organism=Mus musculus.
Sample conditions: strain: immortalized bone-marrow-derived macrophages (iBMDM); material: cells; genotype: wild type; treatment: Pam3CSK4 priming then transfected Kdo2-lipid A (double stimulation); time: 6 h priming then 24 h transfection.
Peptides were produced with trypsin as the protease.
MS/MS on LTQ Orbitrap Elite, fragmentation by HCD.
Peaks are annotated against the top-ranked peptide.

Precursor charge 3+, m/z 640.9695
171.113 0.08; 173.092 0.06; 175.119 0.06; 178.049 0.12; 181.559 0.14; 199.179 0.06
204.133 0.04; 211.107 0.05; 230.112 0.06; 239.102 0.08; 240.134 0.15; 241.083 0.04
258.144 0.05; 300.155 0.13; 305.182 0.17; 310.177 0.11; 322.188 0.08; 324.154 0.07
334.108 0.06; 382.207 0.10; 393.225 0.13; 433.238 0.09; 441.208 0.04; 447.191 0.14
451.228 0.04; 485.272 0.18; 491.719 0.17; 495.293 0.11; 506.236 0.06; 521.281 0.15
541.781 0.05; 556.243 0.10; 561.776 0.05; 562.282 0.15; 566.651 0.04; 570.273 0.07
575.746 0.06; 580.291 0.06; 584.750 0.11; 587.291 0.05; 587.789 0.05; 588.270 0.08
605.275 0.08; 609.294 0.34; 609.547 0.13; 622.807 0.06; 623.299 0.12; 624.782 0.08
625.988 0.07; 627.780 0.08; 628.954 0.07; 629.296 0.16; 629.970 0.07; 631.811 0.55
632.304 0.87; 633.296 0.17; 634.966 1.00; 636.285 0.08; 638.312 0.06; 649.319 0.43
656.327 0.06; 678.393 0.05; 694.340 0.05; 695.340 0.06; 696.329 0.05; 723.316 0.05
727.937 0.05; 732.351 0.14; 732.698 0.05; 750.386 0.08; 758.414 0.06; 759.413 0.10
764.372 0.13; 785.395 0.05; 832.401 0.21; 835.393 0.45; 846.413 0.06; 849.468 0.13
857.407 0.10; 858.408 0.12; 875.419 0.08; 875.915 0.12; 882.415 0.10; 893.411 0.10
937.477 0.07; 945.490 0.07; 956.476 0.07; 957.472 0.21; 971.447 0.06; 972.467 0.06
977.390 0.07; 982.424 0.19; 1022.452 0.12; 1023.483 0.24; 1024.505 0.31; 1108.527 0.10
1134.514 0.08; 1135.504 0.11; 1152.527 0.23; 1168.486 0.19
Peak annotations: {"175.119": "y1+ +R", "322.188": "y2+ +F", "393.225": "y3+ +A", "521.281": "y4+ +Q", "764.372": "y6+ +DQ", "893.411": "y7+ +E", "1022.452": "y8+ +E", "624.782": "y10++ +PE", "732.351": "y12++ +KS", "832.401": "y14++ +SL", "241.083": "b2-NH3+", "656.327": "b6-NH3+", "882.415": "b8-NH3+", "506.236": "b9-NH3++", "570.273": "b10-H2O++", "627.780": "b11-H2O++", "230.112": "a2+", "634.966": "parent-H2O+++"}
First choice: QESLKSPEEEDQQAFR - 99%
Modifications: none
Chemical formula: C80H125N23O32
Mass error: +0.3 ppm
Explained intensity: 21%
From protein: Nestin (Nes, Q6P5H2)
Neutral mass: 1919.887 Da
Order not shown by the fragments: Q1-E2, S3-L4, K5-S6, P7-E8, D11-Q12
Probably co-isolated: LGEM[Oxidation]WSEQSAK [z=2] - b2+ 171.113, b3+ 300.155, y3+ 305.182, y4+ 433.238, b4+ 447.191, y5+ 562.282, y6+ 649.319, y7+ 835.393, y8+ 982.424